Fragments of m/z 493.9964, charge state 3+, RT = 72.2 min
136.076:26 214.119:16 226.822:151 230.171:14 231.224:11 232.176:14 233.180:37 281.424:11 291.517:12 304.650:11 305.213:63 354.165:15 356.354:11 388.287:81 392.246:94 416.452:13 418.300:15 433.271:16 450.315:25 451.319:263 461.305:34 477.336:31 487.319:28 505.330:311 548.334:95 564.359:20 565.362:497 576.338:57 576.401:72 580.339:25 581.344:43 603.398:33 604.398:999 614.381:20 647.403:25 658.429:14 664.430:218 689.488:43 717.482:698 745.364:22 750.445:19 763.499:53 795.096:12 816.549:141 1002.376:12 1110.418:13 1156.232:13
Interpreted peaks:
- 451.32: y1 +K(+304.21)
- 565.36: y2 +N
- 664.43: y3 +V
- 763.50: y4 +V
- 392.25: b1 +(+304.21)-S
- 505.33: b2 +L
- 604.40: b3 +V
- 717.48: b4 +I
- 816.55: b5 +V
- 548.33: y2-NH3
- 647.40: y3-NH3
- 487.32: b2-H2O
- 477.34: a2
- 576.40: a3
- 689.49: a4
- 214.12: VN internal
- 305.21: tag ion
Best candidate: (+304.21)-SLVIVVNK(+304.21) (0.99)
Calculated mass: 1478.9681 Da
Intensity explained: 82%
Bonds covered: 7 of 7
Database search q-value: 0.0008
Neutral mass: 1478.967 Da

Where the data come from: Digestion enzyme: trypsin. Run on Orbitrap Fusion Lumos.